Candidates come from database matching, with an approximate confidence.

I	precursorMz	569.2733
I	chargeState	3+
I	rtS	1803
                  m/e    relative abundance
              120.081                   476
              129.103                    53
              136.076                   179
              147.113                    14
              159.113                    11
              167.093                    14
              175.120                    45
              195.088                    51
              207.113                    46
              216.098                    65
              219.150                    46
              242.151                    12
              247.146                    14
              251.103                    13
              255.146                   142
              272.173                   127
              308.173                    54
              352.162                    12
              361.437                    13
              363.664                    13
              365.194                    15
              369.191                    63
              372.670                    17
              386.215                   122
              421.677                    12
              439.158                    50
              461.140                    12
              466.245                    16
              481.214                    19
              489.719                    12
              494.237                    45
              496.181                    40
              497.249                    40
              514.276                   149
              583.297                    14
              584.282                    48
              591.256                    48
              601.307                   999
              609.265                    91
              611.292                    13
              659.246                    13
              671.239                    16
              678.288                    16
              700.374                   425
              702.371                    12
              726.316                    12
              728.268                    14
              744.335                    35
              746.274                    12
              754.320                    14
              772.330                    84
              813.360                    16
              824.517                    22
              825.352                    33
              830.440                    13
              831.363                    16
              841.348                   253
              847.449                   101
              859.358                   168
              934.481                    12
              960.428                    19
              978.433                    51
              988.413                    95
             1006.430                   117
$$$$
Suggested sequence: LGHGEDYSFVSQNPR, probability 0.99
Monoisotopic mass: 1704.7856 Da
Cleavages seen: 12 of 14
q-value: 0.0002
Source protein: Regulator of chromosome condensation domain-containing protein (DDB_G0282575, Q54SA3)
Protein's organism: Dictyostelium discoideum
Order not fixed by the main ion series: L1-H3
Marked peaks:
175.120 → y1
272.173 → y2
386.215 → y3
514.276 → y4
601.307 → y5
700.374 → y6
847.449 → y7
934.481 → y8
308.173 → b3
365.194 → b4
494.237 → b5
609.265 → b6
772.330 → b7
859.358 → b8
1006.430 → b9
255.146 → y2-NH3
369.191 → y3-NH3
497.249 → y4-NH3
583.297 → y5-H2O
584.282 → y5-NH3
591.256 → b6-H2O
754.320 → b7-H2O
841.348 → b8-H2O
988.413 → b9-H2O
466.245 → a5
744.335 → a7
831.363 → a8
978.433 → a9
167.093 → internal GH-CO
195.088 → internal GH
216.098 → internal SQ
219.150 → internal FV-CO
247.146 → internal FV
251.103 → internal YS
439.158 → internal HGED
120.081 → imm. F
136.076 → imm. Y

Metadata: Sample species: Dictyostelium discoideum. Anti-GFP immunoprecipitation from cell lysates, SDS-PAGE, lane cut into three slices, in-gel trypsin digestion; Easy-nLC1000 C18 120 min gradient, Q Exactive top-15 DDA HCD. The proteins underwent trypsin digestion. Fragmentation was carried out by HCD, with Q Exactive as the instrument.